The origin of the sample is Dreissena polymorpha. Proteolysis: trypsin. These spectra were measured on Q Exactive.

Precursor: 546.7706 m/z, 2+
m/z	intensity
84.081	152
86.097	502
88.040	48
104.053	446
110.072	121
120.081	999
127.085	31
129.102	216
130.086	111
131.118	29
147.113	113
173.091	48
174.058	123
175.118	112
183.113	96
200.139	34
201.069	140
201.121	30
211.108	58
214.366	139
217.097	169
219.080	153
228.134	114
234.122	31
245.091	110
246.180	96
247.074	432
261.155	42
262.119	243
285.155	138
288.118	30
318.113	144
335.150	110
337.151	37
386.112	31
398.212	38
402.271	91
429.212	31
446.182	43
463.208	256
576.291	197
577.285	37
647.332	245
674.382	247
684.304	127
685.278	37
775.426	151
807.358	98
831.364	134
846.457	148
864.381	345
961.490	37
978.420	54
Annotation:
m/z 147.113: y1
m/z 246.180: y2
m/z 402.271: y4
m/z 674.382: y7
m/z 775.426: y8
m/z 846.457: y9
m/z 961.490: y10
m/z 247.074: b2
m/z 318.113: b3
m/z 129.102: y1-H2O
m/z 130.086: y1-NH3
m/z 219.080: a2
m/z 285.155: QGV internal
m/z 288.118: DAT internal
m/z 84.081: Imm-K-NH3
m/z 88.040: Imm-D
m/z 104.053: Imm-M
Best candidate: MDATGSQGVVK (prob. 99%)
Modified residues: none; Elemental formula: C44H77N13O17S; Calculated monoisotopic mass: 1091.5281 Da; Precursor error: -1.3 ppm; Cleavages seen: 7 of 10; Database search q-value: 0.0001; Source protein: Integrin beta (DPMN_058430, A0A9D4C1R3); Protein's organism: Dreissena polymorpha